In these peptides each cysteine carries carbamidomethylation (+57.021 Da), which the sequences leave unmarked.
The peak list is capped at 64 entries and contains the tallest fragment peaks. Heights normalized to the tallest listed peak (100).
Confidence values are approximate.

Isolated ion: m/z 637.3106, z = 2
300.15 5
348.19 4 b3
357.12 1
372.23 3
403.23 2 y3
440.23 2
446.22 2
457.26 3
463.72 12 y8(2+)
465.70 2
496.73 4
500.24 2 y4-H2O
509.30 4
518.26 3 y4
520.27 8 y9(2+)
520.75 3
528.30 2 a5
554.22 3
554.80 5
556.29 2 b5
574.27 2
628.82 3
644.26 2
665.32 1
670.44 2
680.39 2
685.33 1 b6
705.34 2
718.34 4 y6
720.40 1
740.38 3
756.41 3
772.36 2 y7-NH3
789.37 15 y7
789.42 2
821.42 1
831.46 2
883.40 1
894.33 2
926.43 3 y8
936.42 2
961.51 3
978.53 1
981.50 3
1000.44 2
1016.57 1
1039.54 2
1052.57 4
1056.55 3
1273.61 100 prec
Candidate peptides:
#1 AYLHAEADVER, confident, 99%
Modified residues: none
Order taken from the database: A1-Y2, V9-R11

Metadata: The biological source of the sample is Nicotiana benthamiana. The study searches for host protein partners of the beet necrotic yellow vein virus silencing suppressor p14 in Nicotiana benthamiana leaves. Partners were captured by anti-Flag immunoprecipitation of transiently expressed Flag-p14 (against untagged p14) and by TurboID proximity labelling of TurboID-EYFP-p14 (against TurboID-EYFP), three biological replicates per construct, followed by LC-MS/MS. The sample: material: leaf; treatment: TurboID-EYFP-p14 (bait); extract: streptavidin enrichment of biotinylated proteins; dose: 200 µM biotin; time: 40 h post-infiltration plus 6 h biotin; method: timsTOF Pro 2, DDA. The enzyme used for digestion was trypsin.